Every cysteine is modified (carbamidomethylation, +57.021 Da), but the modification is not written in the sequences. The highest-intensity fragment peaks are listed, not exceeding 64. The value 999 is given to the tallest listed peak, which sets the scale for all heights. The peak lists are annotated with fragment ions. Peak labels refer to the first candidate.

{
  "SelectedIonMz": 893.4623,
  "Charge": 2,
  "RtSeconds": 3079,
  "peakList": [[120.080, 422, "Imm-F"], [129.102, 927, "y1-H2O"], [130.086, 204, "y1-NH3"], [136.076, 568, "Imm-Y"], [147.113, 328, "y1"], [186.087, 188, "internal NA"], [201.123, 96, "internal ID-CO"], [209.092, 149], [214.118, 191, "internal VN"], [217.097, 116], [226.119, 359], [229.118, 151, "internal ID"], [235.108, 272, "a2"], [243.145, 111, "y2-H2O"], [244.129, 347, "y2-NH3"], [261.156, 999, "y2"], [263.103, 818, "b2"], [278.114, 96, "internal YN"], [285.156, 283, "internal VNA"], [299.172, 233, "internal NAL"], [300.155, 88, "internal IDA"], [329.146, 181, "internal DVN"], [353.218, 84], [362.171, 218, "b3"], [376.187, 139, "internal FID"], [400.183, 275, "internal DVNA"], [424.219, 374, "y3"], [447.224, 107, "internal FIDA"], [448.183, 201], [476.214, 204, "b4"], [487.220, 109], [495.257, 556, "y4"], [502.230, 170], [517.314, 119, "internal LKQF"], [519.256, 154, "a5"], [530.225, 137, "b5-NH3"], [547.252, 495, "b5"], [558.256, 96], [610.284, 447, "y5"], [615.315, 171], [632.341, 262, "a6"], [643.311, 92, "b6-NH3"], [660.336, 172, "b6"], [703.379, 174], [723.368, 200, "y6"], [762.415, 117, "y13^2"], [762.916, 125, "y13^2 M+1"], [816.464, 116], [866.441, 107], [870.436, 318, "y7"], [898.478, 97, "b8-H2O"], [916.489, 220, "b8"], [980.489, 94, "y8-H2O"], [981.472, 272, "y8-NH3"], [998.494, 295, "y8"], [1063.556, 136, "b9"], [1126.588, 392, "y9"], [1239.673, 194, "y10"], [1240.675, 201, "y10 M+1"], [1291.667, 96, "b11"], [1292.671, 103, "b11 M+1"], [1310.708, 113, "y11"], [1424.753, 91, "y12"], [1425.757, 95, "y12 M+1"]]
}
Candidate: FDVNALKQFIDAYNK
Confidence: 99%
Modified residues: none; Formula: C83H124N20O24; Precursor error: +0.2 ppm; Intensity explained: 88%; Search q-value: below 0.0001

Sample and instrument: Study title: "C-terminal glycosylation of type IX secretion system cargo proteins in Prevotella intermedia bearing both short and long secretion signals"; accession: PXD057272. The sample analysed here came from Prevotella intermedia ATCC 25611 = DSM 20706. Conditions of this sample: strain: ATCC 25611; medium: brain-heart infusion and tryptic soy broth with hemin, vitamin K and cysteine; time: 24 h growth. The protein sample was treated with trypsin for digestion. MS/MS acquired on Orbitrap Fusion Lumos.